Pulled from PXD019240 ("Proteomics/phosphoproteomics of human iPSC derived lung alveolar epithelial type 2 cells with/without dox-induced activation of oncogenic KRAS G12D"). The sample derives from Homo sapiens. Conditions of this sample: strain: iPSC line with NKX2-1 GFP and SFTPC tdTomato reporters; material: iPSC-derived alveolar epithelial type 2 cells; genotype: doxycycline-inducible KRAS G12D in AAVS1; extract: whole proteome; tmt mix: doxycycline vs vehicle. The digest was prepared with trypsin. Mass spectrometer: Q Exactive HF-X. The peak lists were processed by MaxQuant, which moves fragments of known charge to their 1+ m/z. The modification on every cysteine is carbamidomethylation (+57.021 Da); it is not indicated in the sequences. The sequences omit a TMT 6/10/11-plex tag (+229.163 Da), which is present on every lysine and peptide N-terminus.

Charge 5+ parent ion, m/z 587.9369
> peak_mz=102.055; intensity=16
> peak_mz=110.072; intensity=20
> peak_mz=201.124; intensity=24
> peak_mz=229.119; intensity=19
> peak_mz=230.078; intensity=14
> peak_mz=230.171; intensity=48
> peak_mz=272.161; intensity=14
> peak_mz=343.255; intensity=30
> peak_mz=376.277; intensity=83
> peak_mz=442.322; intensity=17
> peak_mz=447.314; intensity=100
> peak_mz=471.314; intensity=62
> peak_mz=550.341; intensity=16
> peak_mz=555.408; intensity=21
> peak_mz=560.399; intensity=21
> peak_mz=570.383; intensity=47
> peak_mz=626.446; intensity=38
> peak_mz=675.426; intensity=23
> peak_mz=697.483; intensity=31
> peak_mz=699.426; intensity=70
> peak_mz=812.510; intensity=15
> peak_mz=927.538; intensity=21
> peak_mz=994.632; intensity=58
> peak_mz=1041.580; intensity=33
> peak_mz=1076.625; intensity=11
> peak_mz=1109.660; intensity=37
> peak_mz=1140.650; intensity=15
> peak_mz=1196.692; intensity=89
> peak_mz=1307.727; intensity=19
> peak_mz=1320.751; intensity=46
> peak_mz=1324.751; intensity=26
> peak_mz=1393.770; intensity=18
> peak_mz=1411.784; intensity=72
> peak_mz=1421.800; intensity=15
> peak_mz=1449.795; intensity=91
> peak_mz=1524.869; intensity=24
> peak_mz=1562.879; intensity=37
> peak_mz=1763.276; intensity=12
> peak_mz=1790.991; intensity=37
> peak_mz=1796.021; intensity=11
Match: LQVELDNVTGLLSQSDSKSSK [99%]
Molecular formula: C118[13C]12H222N29[15N]3O43; Theoretical neutral mass: 2934.6482 Da; Error: -0.0 ppm; Backbone bonds with an ion: 14 of 20; Neutral mass: 2934.648 Da; Order not shown by the fragments: T9-S13, S17-K18
Annotated peaks:
ion	m/z
imm E	102.055
int VT	201.124
int VE	229.119
int DN	230.078
tag ion	230.171
int TGL	272.161
b1	343.255
y1	376.277
b2	471.314
y3	550.341
b3	570.383
b4	699.426
b5	812.510
b6	927.538
y5	994.632
b7	1041.580
y6	1109.660
b8	1140.650
y7	1196.692
y8-NH3	1307.727
y8	1324.751
y13	1796.021